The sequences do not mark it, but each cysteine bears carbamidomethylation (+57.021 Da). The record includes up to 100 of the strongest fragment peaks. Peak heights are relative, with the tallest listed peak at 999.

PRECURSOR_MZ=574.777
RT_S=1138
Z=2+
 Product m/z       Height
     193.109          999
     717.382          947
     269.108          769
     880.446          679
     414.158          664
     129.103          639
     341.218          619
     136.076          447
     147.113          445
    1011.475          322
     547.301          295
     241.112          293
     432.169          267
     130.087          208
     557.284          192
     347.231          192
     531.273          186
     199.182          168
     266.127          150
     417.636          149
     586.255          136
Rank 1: HMYPGTDSLK (99%)
PTMs: none
Formula: C50H77N13O16S
Theoretical neutral mass: 1147.5332 Da
Cleavages seen: 4 of 9
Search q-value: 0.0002
Measured neutral mass: 1147.539 Da
Specificity: one end was not made by the enzyme
Explained peaks: 129.103 is y1-H2O | 130.087 is y1-NH3 | 136.076 is imm(Y) | 147.113 is y1 | 241.112 is a2 | 269.108 is b2 | 347.231 is y3 | 414.158 is b3-H2O | 432.169 is b3 | 717.382 is y7 | 880.446 is y8

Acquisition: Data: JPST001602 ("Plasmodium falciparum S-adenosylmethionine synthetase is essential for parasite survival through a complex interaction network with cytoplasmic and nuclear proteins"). Sample details: organism: Plasmodium falciparum; strain: NF54; extract: streptavidin pull-down of biotinylated proteins; method: nanoLC-MS/MS Orbitrap Exploris 480 DDA positive mode. The digesting enzyme was trypsin. Fragmentation by HCD.